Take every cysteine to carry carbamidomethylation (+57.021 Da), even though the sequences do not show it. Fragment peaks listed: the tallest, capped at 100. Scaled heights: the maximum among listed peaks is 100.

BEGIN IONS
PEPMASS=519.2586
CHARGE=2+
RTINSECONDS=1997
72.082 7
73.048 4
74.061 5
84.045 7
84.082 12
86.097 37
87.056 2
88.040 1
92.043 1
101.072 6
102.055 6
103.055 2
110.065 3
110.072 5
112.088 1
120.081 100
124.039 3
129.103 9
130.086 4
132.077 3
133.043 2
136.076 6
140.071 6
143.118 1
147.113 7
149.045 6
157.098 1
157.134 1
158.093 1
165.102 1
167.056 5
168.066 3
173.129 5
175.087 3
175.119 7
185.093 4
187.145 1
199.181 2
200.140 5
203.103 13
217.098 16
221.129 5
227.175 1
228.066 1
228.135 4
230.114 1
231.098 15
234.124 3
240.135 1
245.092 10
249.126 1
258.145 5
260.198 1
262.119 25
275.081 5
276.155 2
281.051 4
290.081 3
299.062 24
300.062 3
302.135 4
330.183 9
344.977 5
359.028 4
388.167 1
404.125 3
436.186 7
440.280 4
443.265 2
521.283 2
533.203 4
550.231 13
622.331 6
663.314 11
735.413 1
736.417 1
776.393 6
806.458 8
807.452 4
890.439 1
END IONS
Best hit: FNIINCEK
Confidence: 0.99
Elemental formula: C45H72N12O14S; Explained intensity: 56%; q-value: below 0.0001; Order not fixed by the main ion series: none
What each peak is:
147.113 → y1
276.155 → y2
436.186 → y3
550.231 → y4
663.314 → y5
776.393 → y6
890.439 → y7
262.119 → b2
129.103 → y1-H2O
130.086 → y1-NH3
258.145 → y2-H2O
533.203 → y4-NH3
245.092 → b2-NH3
234.124 → a2
199.181 → int(II-CO)
200.140 → int(NI-CO)
227.175 → int(II)
228.135 → int(NI)
275.081 → int(NC)
290.081 → int(CE)
388.167 → int(INC)
404.125 → int(NCE)
84.045 → E-H2O immonium
84.082 → K-NH3 immonium
86.097 → L/I immonium
87.056 → N immonium
102.055 → E immonium
120.081 → F immonium
133.043 → C(cam) immonium

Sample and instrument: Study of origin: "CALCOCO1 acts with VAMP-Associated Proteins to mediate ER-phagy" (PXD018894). Organism(s): Homo sapiens. Recorded for this sample: strain: Flp-In T-REx HEK293; material: cell lysate; genotype: stable expression of EGFP-CALCOCO1; treatment: bait: EGFP-CALCOCO1; extract: GFP immunoprecipitate. The sample was digested using trypsin. MS instrument: Q Exactive | fragmentation: HCD.